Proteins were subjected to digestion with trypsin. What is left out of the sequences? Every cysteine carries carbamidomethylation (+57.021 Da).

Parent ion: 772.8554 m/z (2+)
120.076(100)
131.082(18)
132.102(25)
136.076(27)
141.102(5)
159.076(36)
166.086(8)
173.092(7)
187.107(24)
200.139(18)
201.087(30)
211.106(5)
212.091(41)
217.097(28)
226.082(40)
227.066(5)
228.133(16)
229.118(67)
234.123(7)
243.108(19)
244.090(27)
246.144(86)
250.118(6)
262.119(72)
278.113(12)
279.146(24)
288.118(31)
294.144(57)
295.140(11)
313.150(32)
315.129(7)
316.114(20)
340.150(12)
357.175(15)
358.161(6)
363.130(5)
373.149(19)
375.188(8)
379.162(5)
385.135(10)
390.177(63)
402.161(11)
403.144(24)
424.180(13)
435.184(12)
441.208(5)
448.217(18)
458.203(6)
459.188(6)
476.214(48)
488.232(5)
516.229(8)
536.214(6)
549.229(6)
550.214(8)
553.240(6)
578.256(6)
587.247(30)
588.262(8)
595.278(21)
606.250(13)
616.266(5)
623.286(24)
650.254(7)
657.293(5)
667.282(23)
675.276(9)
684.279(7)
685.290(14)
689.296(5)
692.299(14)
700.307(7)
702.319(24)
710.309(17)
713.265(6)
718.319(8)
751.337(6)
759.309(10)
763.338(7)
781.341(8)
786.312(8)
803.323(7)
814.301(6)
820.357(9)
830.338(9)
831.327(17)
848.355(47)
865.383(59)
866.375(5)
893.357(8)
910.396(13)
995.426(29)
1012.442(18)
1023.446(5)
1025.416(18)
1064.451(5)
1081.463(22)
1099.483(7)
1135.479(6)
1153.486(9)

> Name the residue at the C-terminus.
Leucine or isoleucine (L/I)

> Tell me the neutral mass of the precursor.
Taking the proton mass 1.00728 off the m/z and then multiplying by 2 gives 1543.696 Da.

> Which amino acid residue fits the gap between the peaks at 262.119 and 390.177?
For a gap of 128.058, the match is glutamine (Q), with residue mass 128.059.

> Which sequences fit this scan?
FNQPTNYFSAENL (prob. 99%)

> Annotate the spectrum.
132.10 (y1) | 246.14 (y2) | 375.19 (y3) | 262.12 (b2) | 390.18 (b3) | 702.32 (b6) | 865.38 (b7) | 1012.44 (b8) | 1099.48 (b9) | 228.13 (y2-H2O) | 229.12 (y2-NH3) | 357.18 (y3-H2O) | 358.16 (y3-NH3) | 516.23 (y5-NH3) | 373.15 (b3-NH3) | 685.29 (b6-NH3) | 848.36 (b7-NH3) | 995.43 (b8-NH3) | 1081.46 (b9-H2O) | 1153.49 (b10-NH3) | 234.12 (a2) | 288.12 (int(SAE)) | 295.14 (int(PTN-H2O)) | 313.15 (int(PTN)) | 315.13 (int(AEN)) | 379.16 (int(TNY)) | 402.16 (int(SAEN)) | 435.18 (int(FSAE)) | 441.21 (int(NQPT)) | 476.21 (int(PTNY)) | 623.29 (int(PTNYF)) | 710.31 (int(PTNYFS)) | 136.08 (immonium Y)

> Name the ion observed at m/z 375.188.
The peak at m/z 375.188 comes from y3, that is, the last 3 residues (ENL), charge 1+.